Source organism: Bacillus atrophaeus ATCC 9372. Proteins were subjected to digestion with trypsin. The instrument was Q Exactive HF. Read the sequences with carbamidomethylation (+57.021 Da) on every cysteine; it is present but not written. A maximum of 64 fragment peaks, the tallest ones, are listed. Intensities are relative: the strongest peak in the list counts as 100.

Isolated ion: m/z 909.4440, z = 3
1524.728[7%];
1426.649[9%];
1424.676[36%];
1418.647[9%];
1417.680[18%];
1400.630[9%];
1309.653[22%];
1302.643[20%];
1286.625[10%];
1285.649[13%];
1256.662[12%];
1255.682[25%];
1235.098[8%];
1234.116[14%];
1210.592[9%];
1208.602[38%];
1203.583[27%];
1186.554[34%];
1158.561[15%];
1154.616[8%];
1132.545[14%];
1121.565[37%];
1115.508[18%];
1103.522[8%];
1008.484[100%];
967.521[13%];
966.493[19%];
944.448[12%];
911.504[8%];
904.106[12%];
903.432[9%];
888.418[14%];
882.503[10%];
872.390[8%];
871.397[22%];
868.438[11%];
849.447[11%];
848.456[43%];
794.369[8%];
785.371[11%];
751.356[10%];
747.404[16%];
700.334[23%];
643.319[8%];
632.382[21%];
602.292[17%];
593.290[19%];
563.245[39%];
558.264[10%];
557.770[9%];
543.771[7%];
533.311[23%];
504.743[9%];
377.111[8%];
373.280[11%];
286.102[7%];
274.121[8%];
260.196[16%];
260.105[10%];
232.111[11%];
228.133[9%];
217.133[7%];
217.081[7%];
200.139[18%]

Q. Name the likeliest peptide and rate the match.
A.
- QMTLEREPFAVDTSLCTDVCLLK, firm, 99%

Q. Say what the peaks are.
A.
y2: 260.20
y3: 373.28
y4: 533.31
y5: 632.38
y6: 747.40
y7: 848.46
y8: 1008.48
y8²⁺: 504.74
y9: 1121.57
y10: 1208.60
y11: 1309.65
y12: 1424.68
y21²⁺: 1234.12
b2: 260.11
b7: 888.42
b9: 1132.55
b10: 1203.58
b10²⁺: 602.29
b11: 1302.64
b12: 1417.68
b7-NH3: 871.40
b9-NH3: 1115.51
b9-H2O²⁺: 557.77
b9-NH3²⁺: 558.26
b10-NH3: 1186.55
b10-H2O²⁺: 593.29
b11-NH3²⁺: 643.32
b12-NH3: 1400.63
b12-H2O²⁺: 700.33
b13-NH3²⁺: 751.36
b14-H2O²⁺: 794.37
a2: 232.11
p-H2O³⁺: 903.43
internal-DT: 217.08
internal-LC: 274.12
internal-CTD: 377.11

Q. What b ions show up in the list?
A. b2, b7, b9, b10, b11 and b12.

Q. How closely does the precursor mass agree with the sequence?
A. A theoretical m/z of 909.4448 puts the error at -0.9 ppm.

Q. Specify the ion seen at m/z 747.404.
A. For m/z 747.404, the assignment is y6: the last 6 residues (DVCLLK), charge 1+.